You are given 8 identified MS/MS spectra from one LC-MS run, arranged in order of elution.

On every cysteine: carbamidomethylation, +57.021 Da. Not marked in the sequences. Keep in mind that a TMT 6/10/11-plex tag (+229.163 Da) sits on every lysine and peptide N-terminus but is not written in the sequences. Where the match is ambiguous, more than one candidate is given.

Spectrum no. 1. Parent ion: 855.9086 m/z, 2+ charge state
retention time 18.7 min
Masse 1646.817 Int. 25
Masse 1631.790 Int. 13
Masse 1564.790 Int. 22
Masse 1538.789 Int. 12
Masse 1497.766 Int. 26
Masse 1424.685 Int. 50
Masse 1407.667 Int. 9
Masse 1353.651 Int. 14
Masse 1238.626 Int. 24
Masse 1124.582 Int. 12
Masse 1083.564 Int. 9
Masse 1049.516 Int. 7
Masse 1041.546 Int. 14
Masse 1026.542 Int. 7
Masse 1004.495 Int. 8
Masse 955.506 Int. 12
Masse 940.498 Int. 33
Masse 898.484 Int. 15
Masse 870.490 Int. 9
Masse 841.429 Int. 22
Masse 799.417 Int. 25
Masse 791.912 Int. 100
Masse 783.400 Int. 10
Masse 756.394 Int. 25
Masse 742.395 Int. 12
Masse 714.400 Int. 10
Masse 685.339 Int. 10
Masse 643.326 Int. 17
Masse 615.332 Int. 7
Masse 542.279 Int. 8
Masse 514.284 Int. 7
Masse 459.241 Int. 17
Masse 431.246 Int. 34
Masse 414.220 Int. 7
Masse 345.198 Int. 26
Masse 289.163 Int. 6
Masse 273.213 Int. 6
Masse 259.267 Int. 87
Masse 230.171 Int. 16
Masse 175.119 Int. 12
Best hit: DNM[+15.9949]TVGVGAGQM[+15.9949]NR [strong]
Molecular formula: C64[13C]4H116N21[15N]O25S2
Calculated mass: 1709.8028 Da
Precursor error: -0.1 ppm
Cleavages seen: 5 of 13
Ions assigned:
175.12 → y1+
230.17 → tag ion
289.16 → y2+
345.20 → b1+
431.25 → a2+
459.24 → b2+
542.28 → b3-CH4SO+
643.33 → b4-CH4SO+
685.34 → y7-CH4SO+
742.40 → b5-CH4SO+
799.42 → b6-CH4SO+
841.43 → y9-CH4SO+
898.48 → b7-CH4SO+
940.50 → y10-CH4SO+
955.51 → b8-CH4SO+
1004.50 → y10+
1026.54 → b9-CH4SO+
1041.55 → y11-CH4SO+
1083.56 → b10-CH4SO+

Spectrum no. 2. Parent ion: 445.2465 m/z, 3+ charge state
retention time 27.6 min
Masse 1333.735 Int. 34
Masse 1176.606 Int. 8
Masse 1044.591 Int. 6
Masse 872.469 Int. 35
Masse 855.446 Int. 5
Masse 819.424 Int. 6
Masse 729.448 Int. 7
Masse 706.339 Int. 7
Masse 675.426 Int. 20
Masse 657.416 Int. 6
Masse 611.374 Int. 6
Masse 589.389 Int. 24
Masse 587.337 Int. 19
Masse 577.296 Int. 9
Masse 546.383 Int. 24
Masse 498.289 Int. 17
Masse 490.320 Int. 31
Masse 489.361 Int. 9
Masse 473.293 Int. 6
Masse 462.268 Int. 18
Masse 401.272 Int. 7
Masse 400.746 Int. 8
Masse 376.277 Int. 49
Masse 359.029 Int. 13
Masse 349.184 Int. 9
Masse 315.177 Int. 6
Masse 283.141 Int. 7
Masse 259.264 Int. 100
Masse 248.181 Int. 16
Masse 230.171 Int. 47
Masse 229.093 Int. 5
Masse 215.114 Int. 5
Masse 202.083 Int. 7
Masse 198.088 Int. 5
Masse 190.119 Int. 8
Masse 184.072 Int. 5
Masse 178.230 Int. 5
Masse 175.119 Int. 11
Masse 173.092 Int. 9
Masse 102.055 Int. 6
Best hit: ERLEDLSSR [very strong]
Molecular formula: C52[13C]4H97N16[15N]O20
Calculated mass: 1332.7200 Da
Precursor error: -1.8 ppm
Cleavages seen: 6 of 8
Ions assigned:
102.06 → immonium E
175.12 → y1+
230.17 → tag ion
349.18 → y3+
462.27 → y4+
498.29 → b2-NH3+
577.30 → y5+
611.37 → b3-NH3+
706.34 → y6+
819.42 → y7+
855.45 → b5-NH3+
872.47 → b5+
1333.74 → precursor+

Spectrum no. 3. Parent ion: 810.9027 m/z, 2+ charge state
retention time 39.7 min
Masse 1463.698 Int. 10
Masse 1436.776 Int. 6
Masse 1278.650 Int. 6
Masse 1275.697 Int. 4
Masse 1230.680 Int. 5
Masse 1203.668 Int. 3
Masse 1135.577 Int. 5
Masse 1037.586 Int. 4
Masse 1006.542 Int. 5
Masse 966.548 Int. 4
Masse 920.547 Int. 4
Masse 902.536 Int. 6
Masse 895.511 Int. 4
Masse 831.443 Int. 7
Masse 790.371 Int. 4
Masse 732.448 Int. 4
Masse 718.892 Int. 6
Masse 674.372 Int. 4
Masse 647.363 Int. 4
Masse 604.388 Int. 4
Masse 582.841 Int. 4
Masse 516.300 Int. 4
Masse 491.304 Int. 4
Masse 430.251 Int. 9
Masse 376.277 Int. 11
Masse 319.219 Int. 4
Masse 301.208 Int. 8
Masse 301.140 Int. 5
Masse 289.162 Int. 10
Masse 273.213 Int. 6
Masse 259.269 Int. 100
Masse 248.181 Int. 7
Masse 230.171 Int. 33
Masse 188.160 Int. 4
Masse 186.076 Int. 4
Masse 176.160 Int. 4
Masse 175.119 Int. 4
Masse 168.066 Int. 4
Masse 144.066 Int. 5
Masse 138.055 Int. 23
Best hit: AGSALSDISEGDNR [strong]
Molecular formula: C62[13C]4H110N19[15N]O27
Calculated mass: 1619.7954 Da
Precursor error: -2.8 ppm
Cleavages seen: 5 of 13
Ions assigned:
175.12 → y1+
230.17 → tag ion
273.21 → a1+
289.16 → y2+
301.21 → b1+
516.30 → b4+
790.37 → y7+
831.44 → b7+

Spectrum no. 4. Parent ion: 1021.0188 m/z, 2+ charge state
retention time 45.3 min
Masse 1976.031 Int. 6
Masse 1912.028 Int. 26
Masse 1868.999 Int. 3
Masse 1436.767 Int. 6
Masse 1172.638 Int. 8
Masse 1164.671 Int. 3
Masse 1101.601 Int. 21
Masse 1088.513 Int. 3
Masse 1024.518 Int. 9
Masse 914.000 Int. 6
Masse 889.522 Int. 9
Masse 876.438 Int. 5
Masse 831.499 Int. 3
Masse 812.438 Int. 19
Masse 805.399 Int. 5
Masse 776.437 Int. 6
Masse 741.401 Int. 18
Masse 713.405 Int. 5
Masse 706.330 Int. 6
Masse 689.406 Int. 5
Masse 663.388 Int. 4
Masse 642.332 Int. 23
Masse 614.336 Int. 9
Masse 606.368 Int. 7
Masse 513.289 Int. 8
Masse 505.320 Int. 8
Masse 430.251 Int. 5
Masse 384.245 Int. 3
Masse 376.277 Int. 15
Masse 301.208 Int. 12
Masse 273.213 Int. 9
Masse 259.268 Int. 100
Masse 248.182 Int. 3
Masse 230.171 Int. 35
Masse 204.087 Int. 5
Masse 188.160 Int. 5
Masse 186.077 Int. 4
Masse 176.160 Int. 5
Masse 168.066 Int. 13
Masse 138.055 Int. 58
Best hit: AM[+15.9949]EEVAPDLSM[+15.9949]TEK [strong]
Molecular formula: C80[13C]8H147N17[15N]2O31S2
Calculated mass: 2040.0161 Da
Precursor error: +3.4 ppm
Cleavages seen: 8 of 13
Ions assigned:
230.17 → tag ion
273.21 → a1+
301.21 → b1+
376.28 → y1+
384.25 → b2-CH4SO+
505.32 → y2+
513.29 → b3-CH4SO+
606.37 → y3+
642.33 → b4-CH4SO+
689.41 → y4-CH4SO+
706.33 → b4+
741.40 → b5-CH4SO+
776.44 → y5-CH4SO+
805.40 → b5+
812.44 → b6-CH4SO+
876.44 → b6+
889.52 → y6-CH4SO+
1024.52 → b8-CH4SO+
1088.51 → b8+
1101.60 → y8-CH4SO+
1172.64 → y9-CH4SO+

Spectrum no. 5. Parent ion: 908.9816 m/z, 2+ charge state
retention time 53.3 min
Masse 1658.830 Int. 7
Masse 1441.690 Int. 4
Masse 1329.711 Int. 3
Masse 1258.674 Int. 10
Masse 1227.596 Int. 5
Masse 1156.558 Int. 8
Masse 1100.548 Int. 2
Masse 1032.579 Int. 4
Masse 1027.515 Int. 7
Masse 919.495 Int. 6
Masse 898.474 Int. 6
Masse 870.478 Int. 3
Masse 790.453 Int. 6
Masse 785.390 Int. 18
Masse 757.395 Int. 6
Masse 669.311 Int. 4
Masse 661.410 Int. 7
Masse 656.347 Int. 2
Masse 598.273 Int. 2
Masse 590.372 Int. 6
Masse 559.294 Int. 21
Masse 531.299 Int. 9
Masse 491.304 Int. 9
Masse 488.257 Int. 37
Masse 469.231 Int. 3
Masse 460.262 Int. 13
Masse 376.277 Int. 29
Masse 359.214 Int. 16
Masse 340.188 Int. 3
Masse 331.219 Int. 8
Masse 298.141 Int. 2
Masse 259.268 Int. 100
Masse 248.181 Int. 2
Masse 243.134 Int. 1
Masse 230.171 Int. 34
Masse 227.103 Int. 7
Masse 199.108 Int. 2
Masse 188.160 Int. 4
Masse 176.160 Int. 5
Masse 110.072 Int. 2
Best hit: EEAPEIEEAVDK [very strong]
Molecular formula: C73[13C]8H131N15[15N]2O29
Calculated mass: 1815.9508 Da
Precursor error: -1.2 ppm
Cleavages seen: 11 of 11
Ions assigned:
199.11 → PE-CO internal
227.10 → PE internal
230.17 → tag ion
243.13 → EI internal
298.14 → EAP internal
331.22 → a1+
340.19 → PEI internal
359.21 → b1+
376.28 → y1+
460.26 → a2+
469.23 → PEIE internal
488.26 → b2+
491.30 → y2+
531.30 → a3+
559.29 → b3+
590.37 → y3+
598.27 → PEIEE internal
656.35 → b4+
661.41 → y4+
669.31 → PEIEEA internal
757.40 → a5+
785.39 → b5+
790.45 → y5+
870.48 → a6+
898.47 → b6+
919.50 → y6+
1027.52 → b7+
1032.58 → y7+
1156.56 → b8+
1227.60 → b9+
1258.67 → y9+
1329.71 → y10+
1441.69 → b11+

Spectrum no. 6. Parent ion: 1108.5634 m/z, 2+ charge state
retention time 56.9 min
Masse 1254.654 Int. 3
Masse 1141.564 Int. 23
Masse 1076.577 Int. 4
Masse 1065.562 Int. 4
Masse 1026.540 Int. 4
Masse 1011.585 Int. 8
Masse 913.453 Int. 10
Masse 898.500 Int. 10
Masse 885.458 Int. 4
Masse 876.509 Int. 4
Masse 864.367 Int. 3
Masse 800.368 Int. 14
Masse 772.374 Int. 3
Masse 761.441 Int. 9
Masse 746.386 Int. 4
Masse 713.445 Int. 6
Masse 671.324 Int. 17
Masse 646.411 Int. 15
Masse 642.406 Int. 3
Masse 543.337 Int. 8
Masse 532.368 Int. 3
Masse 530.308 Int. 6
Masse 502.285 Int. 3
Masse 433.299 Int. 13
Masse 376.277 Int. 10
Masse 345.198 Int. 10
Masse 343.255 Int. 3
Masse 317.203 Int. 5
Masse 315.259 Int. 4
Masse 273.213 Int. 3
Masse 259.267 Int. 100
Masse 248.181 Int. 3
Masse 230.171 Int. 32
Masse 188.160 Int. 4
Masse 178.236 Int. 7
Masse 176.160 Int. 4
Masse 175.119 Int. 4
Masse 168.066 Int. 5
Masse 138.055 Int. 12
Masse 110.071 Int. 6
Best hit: DM[+15.9949]QDELLDLHDNVGK [very strong]
Molecular formula: C88[13C]8H156N22[15N]2O33S
Calculated mass: 2215.1196 Da
Precursor error: -3.3 ppm
Cleavages seen: 9 of 14
Ions assigned:
110.07 → immonium H
230.17 → tag ion
317.20 → a1+
345.20 → b1+
376.28 → y1+
433.30 → y2+
532.37 → y3+
646.41 → y4+
671.32 → b4-CH4SO+
761.44 → y5+
800.37 → b5-CH4SO+
864.37 → b5+
898.50 → y6+
913.45 → b6-CH4SO+
1011.59 → y7+
1026.54 → b7-CH4SO+
1076.58 → precursor-CH4SO++
1141.56 → b8-CH4SO+
1254.65 → b9-CH4SO+

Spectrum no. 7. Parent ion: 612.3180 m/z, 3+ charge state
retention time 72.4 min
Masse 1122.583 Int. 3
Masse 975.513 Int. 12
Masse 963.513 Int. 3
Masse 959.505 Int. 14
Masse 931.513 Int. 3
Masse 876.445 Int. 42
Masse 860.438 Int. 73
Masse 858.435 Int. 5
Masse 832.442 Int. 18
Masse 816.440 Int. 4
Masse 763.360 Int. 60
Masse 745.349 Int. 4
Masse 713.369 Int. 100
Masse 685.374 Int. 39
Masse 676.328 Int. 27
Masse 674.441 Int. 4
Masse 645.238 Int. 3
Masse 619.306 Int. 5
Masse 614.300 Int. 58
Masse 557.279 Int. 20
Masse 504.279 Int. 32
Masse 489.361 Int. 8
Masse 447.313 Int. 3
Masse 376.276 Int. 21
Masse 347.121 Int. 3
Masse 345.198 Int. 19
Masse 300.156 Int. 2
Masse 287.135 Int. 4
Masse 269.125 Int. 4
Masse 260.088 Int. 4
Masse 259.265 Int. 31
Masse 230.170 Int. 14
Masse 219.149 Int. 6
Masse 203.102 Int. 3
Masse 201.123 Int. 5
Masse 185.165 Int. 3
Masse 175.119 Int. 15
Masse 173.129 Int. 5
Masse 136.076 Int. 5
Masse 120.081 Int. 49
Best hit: DPDGVFVLSGDSLER [very strong]
Molecular formula: C77[13C]4H128N19[15N]O28
Calculated mass: 1833.9311 Da
Precursor error: +0.6 ppm
Cleavages seen: 11 of 14
Ions assigned:
120.08 → immonium F
173.13 → LS-CO internal
175.12 → y1+
201.12 → LS internal
230.17 → tag ion
260.09 → SGD internal
287.14 → y2-NH3+
345.20 → b1+
347.12 → SGDS internal
504.28 → y4+
557.28 → b3+
614.30 → b4+
619.31 → y5+
676.33 → y6+
685.37 → a5+
713.37 → b5+
745.35 → y7-H2O+
763.36 → y7+
832.44 → a6+
858.44 → y8-H2O+
860.44 → b6+
876.45 → y8+
931.51 → a7+
959.51 → b7+
975.51 → y9+
1122.58 → y10+

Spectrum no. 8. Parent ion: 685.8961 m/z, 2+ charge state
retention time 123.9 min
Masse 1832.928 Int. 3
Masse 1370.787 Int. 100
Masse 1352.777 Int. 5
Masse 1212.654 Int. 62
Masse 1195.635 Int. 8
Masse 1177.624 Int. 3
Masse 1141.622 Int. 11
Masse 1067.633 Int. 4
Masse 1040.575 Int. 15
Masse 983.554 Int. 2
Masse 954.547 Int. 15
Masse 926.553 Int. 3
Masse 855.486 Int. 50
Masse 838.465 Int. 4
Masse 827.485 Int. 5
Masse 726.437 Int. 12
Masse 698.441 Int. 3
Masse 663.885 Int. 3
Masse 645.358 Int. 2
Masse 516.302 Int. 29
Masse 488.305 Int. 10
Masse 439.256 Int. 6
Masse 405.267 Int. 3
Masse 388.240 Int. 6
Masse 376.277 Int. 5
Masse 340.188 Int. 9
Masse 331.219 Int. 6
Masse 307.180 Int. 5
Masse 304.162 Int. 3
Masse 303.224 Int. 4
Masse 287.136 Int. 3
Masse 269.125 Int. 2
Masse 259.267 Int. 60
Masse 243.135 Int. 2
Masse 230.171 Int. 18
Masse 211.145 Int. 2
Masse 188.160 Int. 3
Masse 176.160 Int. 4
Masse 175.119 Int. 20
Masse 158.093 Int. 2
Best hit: TGQPLEVIER [very strong]
Molecular formula: C57[13C]4H104N15[15N]O19
Calculated mass: 1369.7768 Da
Precursor error: +0.6 ppm
Cleavages seen: 8 of 9
Ions assigned:
158.09 → y1-NH3+
175.12 → y1+
230.17 → tag ion
287.14 → y2-NH3+
303.22 → a1+
304.16 → y2+
331.22 → b1+
340.19 → PLE internal
388.24 → b2+
439.26 → PLEV internal
488.31 → a3+
516.30 → b3+
645.36 → y5+
698.44 → a5+
726.44 → b5+
827.49 → a6+
855.49 → b6+
926.55 → a7+
954.55 → b7+
983.55 → y8+
1040.58 → y9+
1067.63 → b8+
1370.79 → precursor+

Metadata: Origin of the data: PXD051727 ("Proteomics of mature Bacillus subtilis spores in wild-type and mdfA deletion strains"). Sample organism: Bacillus subtilis PY79. Sample conditions: strain: PY79; material: mature spores; extract: high pH reversed-phase peptide fraction; fraction: 1. Digestion was done with trypsin. Instrument | Orbitrap Fusion.